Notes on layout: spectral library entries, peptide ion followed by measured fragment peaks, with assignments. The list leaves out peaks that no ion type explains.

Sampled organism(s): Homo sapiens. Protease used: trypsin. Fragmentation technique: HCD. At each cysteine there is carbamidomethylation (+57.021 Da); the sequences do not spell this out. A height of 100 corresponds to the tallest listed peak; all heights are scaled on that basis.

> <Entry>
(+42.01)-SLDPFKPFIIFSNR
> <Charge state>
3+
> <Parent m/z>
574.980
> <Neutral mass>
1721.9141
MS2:
102.055 <15%> "a1+"
120.081 <41%> "imm F"
175.120 <13%> "y1+"
215.139 <100%> "a2+"
225.125 <24%> "b2-H2O+"
243.134 <22%> "b2+"
245.130 <22%> "PF internal"
276.172 <20%> "FK internal"
358.168 <16%> "b3+"
376.200 <23%> "y3+"
523.259 <59%> "y4+"
561.335 <21%> "y9++"
636.357 <24%> "y5+"
683.395 <15%> "y11++"
993.551 <88%> "y8+"
END
Chance of being right: 0.99

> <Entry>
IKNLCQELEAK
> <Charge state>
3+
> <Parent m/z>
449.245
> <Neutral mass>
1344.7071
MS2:
101.072 <13%> "imm Q"
101.108 <3%> "imm K"
102.056 <12%> "imm E"
129.103 <100%> "y1-H2O+"
130.087 <20%> "y1-NH3+"
133.043 <22%> "imm C(cam)"
147.113 <32%> "y1+"
200.140 <20%> "y2-H2O+"
201.123 <8%> "y2-NH3+"
218.150 <48%> "y2+"
242.187 <8%> "b2+"
329.183 <21%> "y3-H2O+"
338.221 <3%> "b3-H2O+"
339.203 <6%> "b3-NH3+"
347.194 <12%> "y3+"
356.227 <10%> "b3+"
388.166 <2%> "NLC internal"
460.278 <15%> "y4+"
469.313 <2%> "b4+"
516.262 <2%> "KNLC internal"
571.305 <6%> "y5-H2O+"
589.319 <12%> "y5+"
616.825 <4%> "y10++"
700.351 <9%> "y6-NH3+"
717.381 <6%> "y6+"
877.413 <3%> "y7+"
990.499 <2%> "y8+"
END
Chance of being right: 0.99

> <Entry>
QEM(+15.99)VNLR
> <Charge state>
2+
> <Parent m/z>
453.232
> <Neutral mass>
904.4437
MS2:
158.094 <3%> "y1-NH3+"
175.121 <31%> "y1+"
228.137 <2%> "NL internal"
230.115 <6%> "a2+"
240.100 <11%> "b2-H2O+"
241.084 <10%> "b2-NH3+"
258.112 <3%> "b2+"
259.078 <2%> "EM(+15.99)-H2O internal"
271.180 <2%> "y2-NH3+"
277.088 <2%> "EM(+15.99) internal"
288.206 <26%> "y2+"
292.682 <18%> "y5-CH4SO++"
316.169 <3%> "y5-NH3++"
324.683 <5%> "y5++"
385.223 <10%> "y3-NH3+"
387.136 <2%> "b3-H2O+"
388.121 <62%> "b3-NH3+"
402.250 <71%> "y3+"
444.229 <100%> "prec-H2O++"
484.292 <5%> "y4-NH3+"
501.320 <67%> "y4+"
584.361 <33%> "y5-CH4SO+"
600.251 <2%> "b5-H2O+"
648.357 <26%> "y5+"
777.402 <3%> "y6+"
END
Chance of being right: 0.99